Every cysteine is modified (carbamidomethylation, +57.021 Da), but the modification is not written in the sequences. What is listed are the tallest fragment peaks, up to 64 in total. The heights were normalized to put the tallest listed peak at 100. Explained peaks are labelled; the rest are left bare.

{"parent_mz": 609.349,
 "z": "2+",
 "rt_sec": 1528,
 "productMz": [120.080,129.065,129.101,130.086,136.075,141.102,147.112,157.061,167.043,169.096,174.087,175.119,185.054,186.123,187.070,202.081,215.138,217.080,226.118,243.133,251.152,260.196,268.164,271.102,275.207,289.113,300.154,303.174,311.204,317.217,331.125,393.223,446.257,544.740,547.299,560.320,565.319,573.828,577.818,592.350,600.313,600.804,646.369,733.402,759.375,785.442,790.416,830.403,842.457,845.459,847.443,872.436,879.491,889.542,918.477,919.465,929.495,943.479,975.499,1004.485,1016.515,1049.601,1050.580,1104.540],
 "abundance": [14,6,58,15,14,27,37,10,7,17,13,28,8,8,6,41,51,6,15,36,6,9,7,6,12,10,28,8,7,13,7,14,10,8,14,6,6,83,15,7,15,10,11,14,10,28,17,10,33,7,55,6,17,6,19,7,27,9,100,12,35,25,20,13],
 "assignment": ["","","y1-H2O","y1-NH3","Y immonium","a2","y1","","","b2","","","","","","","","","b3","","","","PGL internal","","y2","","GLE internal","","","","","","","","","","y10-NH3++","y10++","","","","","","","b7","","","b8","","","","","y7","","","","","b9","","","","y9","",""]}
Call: APGLEQYAIKK
Reliability: near certain
Modifications: none
Formula: C56H92N14O16
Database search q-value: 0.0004
Protein's organism: Caenorhabditis elegans
Neutral mass: 1216.683 Da

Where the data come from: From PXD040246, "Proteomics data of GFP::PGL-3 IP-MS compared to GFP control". The specimen is from Caenorhabditis elegans. Experimental condition: material: embryos; treatment: heat stress (26 °C); extract: GFP-Trap immunoprecipitation. Protein cleavage by trypsin. Tandem mass spectra were obtained on Orbitrap Exploris 480 by means of HCD fragmentation.